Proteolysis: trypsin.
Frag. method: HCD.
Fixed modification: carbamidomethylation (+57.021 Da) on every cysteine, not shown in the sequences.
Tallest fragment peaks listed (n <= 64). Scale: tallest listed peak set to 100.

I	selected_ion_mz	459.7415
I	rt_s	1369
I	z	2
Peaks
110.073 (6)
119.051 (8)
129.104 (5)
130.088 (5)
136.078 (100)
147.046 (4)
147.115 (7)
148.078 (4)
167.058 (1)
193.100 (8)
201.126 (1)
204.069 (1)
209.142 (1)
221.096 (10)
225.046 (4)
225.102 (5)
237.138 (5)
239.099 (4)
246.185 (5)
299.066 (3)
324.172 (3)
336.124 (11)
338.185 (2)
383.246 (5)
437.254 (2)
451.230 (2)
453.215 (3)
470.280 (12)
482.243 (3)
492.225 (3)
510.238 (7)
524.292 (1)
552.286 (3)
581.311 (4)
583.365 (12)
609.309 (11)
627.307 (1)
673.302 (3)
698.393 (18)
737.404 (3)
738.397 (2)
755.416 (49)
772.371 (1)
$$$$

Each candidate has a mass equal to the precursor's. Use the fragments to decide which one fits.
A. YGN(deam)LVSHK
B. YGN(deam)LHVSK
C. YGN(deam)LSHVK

Option C.

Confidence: firm
Interpreted peaks: 110.07 is imm. H, 129.10 is y1-H2O, 130.09 is y1-NH3, 136.08 is imm. Y, 147.12 is y1, 193.10 is a2, 201.13 is internal LS, 209.14 is internal HV-CO, 221.10 is b2, 225.10 is internal SH, 237.14 is internal HV, 246.19 is y2, 324.17 is internal SHV, 336.12 is b3, 338.19 is internal LSH, 383.25 is y3, 437.25 is internal LSHV, 451.23 is precursor-NH3(2+), 453.22 is internal N(deam)LSH, 470.28 is y4, 583.37 is y5, 673.30 is b6, 698.39 is y6, 737.40 is y7-H2O, 755.42 is y7, 772.37 is b7